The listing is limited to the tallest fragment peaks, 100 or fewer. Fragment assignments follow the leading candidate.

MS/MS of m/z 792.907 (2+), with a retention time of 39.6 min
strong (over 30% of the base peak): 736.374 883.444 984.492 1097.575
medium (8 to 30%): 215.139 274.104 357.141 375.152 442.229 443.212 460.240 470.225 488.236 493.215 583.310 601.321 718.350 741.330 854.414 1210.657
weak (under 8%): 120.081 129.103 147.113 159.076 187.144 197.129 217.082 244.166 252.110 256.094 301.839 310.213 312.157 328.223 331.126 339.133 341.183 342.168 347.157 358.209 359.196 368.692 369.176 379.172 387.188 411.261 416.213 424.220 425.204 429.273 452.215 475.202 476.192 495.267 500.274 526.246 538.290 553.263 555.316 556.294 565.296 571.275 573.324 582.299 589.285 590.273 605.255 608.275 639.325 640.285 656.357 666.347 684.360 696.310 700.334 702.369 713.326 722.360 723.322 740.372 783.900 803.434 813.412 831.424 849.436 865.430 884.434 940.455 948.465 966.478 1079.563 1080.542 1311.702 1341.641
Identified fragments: y1+ +K (147.113); y2+ +P (244.166); y3+ +N (358.209); y4+ +H (495.267); y5+ +S (582.299); y6+ +G (639.325); y7+ +P (736.374); y7++ (368.692); y8+ +F (883.444); y8++ (442.229); y9+ +T (984.492); y10+ +L (1097.575); y11+ +L (1210.657); y12+ +T (1311.702); y12++ (656.357); b2+ +TG (159.076); b3+ +D (274.104); b4+ +T (375.152); b5+ +L (488.236); b6+ +L (601.321); b7+ +T (702.369); b8+ +F (849.436); b13+ (1341.641); y1-H2O+ (129.103); y3-NH3+ (341.183); y8-H2O+ (865.430); y9-H2O+ (966.478); y10-H2O+ (1079.563); y10-NH3+ (1080.542); b3-H2O+ (256.094); b4-H2O+ (357.141); b5-H2O+ (470.225); b6-H2O+ (583.310); b7-H2O+ (684.360); b8-H2O+ (831.424); a4+ (347.157); a5+ (460.240); a6+ (573.324); precursor-H2O++ (783.900); internal-TL-CO (187.144); internal-TL-H2O (197.129); internal-TL (215.139); internal-DT (217.082); internal-HN (252.110); internal-TLL-H2O (310.213); internal-TLL (328.223); internal-PGSH (379.172); internal-GDTL (387.188); internal-TLLT (429.273); internal-PGSHN (493.215); internal-PGSHNP (590.273); imm(F) (120.081)
Possible identities:
- TGDTLLTFPGSHNPK	0.99
Molecular formula: C70H109N19O23 | Calculated monoisotopic mass: 1583.7944 Da | Intensity explained: 81% | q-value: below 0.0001

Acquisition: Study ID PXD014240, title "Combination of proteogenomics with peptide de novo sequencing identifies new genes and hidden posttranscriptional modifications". The analysed material came from Sordaria macrospora. Sample details: strain: R19027 (wild type); genotype: wild type; genome: PRJNA391581; material: mycelium; time: 7 days; medium: BMM liquid medium; method: trypsin digestion, pH 8. Cleavage enzyme: trypsin.